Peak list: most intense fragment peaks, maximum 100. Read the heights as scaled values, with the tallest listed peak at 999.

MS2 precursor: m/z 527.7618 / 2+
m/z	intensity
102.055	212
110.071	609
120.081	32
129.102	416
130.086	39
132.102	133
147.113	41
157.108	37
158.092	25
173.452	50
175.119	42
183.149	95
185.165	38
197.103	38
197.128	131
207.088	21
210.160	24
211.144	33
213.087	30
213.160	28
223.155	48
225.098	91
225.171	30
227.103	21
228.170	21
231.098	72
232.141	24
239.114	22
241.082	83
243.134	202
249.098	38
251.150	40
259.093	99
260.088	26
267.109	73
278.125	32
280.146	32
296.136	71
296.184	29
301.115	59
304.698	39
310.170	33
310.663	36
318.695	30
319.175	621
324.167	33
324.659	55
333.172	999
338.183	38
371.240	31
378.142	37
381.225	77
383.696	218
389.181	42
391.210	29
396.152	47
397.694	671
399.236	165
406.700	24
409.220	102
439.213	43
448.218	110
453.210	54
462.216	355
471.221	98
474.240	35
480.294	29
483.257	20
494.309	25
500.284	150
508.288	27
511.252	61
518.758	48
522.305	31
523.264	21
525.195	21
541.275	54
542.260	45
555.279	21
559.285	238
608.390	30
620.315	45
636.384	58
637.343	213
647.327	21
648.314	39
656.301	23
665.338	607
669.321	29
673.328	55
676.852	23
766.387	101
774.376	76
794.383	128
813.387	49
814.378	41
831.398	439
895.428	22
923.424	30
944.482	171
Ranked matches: {"RIEEHEEI": "high, 90%"}
Modified residues: none
Molecular formula: C44H71N13O17
Calculated monoisotopic mass: 1053.5091 Da
Intensity explained: 53%
Backbone bonds with an ion: 4 of 7
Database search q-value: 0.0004
Organism: Fusobacterium nucleatum
Order not shown by the fragments: R1-E3, E4-H5
Assignments: E immonium 102.055 | H immonium 110.071 | y1 132.102 | internal EE-CO 231.098 | internal EH-CO 239.114 | internal EE-H2O 241.082 | y2-H2O 243.134 | internal EH-H2O 249.098 | internal EE 259.093 | internal EH 267.109 | b5-H2O²⁺ 324.167 | b5-NH3²⁺ 324.659 | b5²⁺ 333.172 | a3 371.240 | internal EEH-H2O 378.142 | b3-H2O 381.225 | b6-NH3²⁺ 389.181 | internal EEH 396.152 | b6²⁺ 397.694 | b3 399.236 | b7-H2O²⁺ 453.210 | b7²⁺ 462.216 | b4-NH3 511.252 | precursor-H2O²⁺ 518.758 | internal EEHE 525.195 | a5 637.343 | b5-H2O 647.327 | b5-NH3 648.314 | b5 665.338 | a6 766.387 | b6 794.383 | a7 895.428 | b7 923.424
Probable second peptide in the scan: KVIASHIGTNPETGR [z=3] - y1 175.119 | b2 228.170 | y2 232.141 | y5 559.285 | b6 636.384 | y6 673.328 | y7 774.376 | y8 831.398 | y9 944.482

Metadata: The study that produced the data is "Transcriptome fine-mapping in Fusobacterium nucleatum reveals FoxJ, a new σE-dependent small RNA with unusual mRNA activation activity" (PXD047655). This sample is of Fusobacterium nucleatum subsp. nucleatum ATCC 23726 origin. Sample details: strain: ATCC 23726; material: cells; genome: NZ_CP028109.1. The protein sample was treated with trypsin for digestion. Data were collected with HCD fragmentation on Orbitrap Fusion.